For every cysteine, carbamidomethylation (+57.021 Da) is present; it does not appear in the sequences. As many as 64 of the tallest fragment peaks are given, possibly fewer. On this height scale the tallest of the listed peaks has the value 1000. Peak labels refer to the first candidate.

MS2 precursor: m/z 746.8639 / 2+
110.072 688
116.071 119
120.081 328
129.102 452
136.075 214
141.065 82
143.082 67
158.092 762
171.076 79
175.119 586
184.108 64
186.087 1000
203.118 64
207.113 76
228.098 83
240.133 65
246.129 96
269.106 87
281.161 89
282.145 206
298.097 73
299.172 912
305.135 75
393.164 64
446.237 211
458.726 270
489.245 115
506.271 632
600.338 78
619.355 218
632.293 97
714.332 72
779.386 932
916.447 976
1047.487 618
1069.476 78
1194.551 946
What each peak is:
* 175.119 = y1 +R
* 506.271 = y4 +PAY
* 619.355 = y5 +L
* 779.386 = y6 +C
* 916.447 = y7 +H
* 458.726 = y7 2+
* 1047.487 = y8 +M
* 1194.551 = y9 +F
* 186.087 = b2 +NA
* 299.172 = b3 +I
* 446.237 = b4 +F
* 714.332 = b6 +MH
* 489.245 = y4-NH3
* 281.161 = b3-H2O
* 282.145 = b3-NH3
* 158.092 = a2
* 269.106 = int. MH
* 298.097 = int. HC
* 110.072 = immonium H
* 120.081 = immonium F
* 136.075 = immonium Y
Possible sequences:
* NAIFMHCLPAYR	99%
Modifications: only the fixed ones
Elemental formula: C67H101N19O16S2
Intensity explained: 86%
Observed mass: 1491.713 Da

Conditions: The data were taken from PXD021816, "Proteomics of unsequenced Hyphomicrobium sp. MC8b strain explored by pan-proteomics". Source organism: Hyphomicrobium sp. MC8b. Experimental condition: strain: MC8b; material: cells; medium: mineral minimal medium; time: exponential phase; genome: PRJEB40967. Digestion enzyme: trypsin. MS instrument: Q Exactive HF.